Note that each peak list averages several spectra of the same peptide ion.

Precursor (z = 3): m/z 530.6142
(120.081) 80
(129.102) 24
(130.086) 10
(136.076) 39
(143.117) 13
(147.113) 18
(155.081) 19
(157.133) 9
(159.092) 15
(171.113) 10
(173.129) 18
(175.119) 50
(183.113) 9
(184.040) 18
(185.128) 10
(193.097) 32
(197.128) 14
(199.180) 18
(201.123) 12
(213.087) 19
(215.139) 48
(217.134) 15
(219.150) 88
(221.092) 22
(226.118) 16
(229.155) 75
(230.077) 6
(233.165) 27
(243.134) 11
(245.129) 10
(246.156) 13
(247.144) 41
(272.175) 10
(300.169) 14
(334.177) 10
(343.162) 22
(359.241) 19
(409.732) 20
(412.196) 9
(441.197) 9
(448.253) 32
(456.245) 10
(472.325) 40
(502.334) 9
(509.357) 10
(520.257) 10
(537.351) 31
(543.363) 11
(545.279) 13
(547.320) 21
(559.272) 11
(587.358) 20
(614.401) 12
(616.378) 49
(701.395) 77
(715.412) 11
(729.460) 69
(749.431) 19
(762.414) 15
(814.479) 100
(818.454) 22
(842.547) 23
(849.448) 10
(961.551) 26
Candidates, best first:
1) WLINDVSSQVSSVR, probability 0.90
Modifications: none
Molecular formula: C69H112N20O23
Calculated mass: 1588.8209 Da
Cleavages seen: 6 of 13
Species: Escherichia coli
Peaks accounted for: 175.119 is y1; 448.253 is y4; 547.320 is y5; 762.414 is y7; 849.448 is y8; 300.169 is b2; 272.175 is a2; 159.092 is immonium W

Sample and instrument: Organism: Escherichia coli. Peptide fragmentation: HCD.